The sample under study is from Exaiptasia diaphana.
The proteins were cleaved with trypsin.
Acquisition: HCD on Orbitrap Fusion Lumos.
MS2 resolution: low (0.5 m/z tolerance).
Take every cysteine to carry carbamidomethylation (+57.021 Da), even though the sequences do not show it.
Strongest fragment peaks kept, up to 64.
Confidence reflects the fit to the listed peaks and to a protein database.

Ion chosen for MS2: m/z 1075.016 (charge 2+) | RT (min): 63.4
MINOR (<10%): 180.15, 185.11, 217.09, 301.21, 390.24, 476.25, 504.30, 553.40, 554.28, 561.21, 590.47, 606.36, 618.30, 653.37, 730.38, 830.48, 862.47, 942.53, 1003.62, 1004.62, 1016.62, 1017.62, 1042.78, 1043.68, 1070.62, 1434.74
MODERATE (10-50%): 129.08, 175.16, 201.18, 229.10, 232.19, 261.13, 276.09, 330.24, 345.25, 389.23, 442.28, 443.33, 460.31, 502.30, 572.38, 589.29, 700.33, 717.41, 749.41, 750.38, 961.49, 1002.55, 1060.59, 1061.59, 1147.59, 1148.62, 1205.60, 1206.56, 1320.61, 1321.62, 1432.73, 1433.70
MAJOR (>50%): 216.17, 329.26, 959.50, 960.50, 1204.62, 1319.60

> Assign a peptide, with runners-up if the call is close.
TNILM[Oxidation]QLDGSTPICEDIGR
Confidence: 0.99
Runners-up: none

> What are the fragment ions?
y1 (175.16) | b2 (216.17) | y2 (232.19) | a3 (301.21) | b3 (329.26) | y3 (345.25) | b4 (442.28) | y4 (460.31) | a5 (561.21) | b5-NH3 or y5-NH3 (572.38) | y5 or b5 (589.29) | b6-NH3 (700.33) | b6 (717.41) | y6 (749.41) | y6 isotope (750.38) | b7 (830.48) | y7 (862.47) | y8-NH3 (942.53) | y8 (959.50) | y8 isotope (960.50) | b9 (1002.55) | b9 isotope (1003.62) | y9 (1060.59) | y9 isotope (1061.59) | y10 (1147.59) | y10 isotope (1148.62) | y11 (1204.62) | y11 isotope (1205.60) | y12 (1319.60) | y12 isotope (1320.61) | y13 (1432.73) | y13 isotope (1433.70)

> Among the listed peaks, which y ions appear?
y1, y2, y3, y4, y6, y7, y8, y9, y10, y11, y12 and y13.

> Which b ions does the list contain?
b2, b3, b4, b6, b7 and b9.

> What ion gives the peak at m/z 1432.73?
The signal at m/z 1432.73 is annotated y13: the last 13 residues (LDGSTPICEDIGR), charge 1+.

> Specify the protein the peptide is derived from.
Mitochondrial-processing peptidase subunit beta (A0A913XHY2), residues 402 to 420.